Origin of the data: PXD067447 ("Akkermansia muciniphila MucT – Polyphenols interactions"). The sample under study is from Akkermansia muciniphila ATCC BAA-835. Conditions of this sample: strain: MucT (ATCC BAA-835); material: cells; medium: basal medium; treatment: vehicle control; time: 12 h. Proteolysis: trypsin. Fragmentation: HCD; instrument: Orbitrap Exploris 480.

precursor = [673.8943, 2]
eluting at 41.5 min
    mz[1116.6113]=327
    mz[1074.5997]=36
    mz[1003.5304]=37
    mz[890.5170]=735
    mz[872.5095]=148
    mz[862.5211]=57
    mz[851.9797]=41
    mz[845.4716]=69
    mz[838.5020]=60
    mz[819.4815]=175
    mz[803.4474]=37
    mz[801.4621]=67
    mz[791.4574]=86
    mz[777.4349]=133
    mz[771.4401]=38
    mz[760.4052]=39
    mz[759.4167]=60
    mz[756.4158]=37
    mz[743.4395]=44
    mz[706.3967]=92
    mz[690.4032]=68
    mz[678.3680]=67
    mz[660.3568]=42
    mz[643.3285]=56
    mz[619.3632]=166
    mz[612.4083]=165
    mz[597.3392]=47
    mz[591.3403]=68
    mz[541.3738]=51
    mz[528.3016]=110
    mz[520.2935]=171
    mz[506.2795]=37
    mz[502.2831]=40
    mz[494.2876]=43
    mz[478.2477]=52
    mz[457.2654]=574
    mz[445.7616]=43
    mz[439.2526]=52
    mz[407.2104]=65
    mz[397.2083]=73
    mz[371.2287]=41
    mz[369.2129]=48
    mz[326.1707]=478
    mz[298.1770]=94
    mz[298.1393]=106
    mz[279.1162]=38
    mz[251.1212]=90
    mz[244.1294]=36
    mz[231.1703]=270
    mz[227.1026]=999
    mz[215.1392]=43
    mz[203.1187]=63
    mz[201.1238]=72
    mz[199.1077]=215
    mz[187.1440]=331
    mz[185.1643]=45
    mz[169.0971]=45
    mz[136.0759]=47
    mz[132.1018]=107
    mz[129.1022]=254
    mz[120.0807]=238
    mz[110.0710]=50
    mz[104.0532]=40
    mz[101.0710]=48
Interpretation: FMKIVSLAPEVL, firm, 99%
Chemical formula: C64H107N13O16S
Theoretical neutral mass: 1345.7679 Da
Mass error: +4.5 ppm
Protein match: Large ribosomal subunit protein uL14 (rplN, B2UMS9)
Position in protein: 110-121
Precursor neutral mass: 1345.774 Da
Residues whose order the peaks leave open: F1-M2
Peak identities:
- 104.0532: immonium M
- 120.0807: immonium F
- 132.1018: y1
- 169.0971: int. AP
- 199.1077: int. PE-CO
- 201.1238: int. SL
- 227.1026: int. PE
- 231.1703: y2
- 251.1212: a2
- 279.1162: b2
- 298.1393: int. APE
- 326.1707: int. PEV
- 369.2129: int. SLAP
- 371.2287: int. VSLA
- 397.2083: int. APEV
- 407.2104: b3
- 439.2526: y4-H2O
- 445.7616: b8++
- 457.2654: y4
- 494.2876: b9++
- 502.2831: b4-H2O
- 520.2935: b4
- 528.3016: y5
- 619.3632: b5
- 706.3967: b6
- 801.4621: b7-H2O
- 819.4815: b7
- 862.5211: a8
- 872.5095: b8-H2O
- 890.5170: b8
- 1116.6113: b10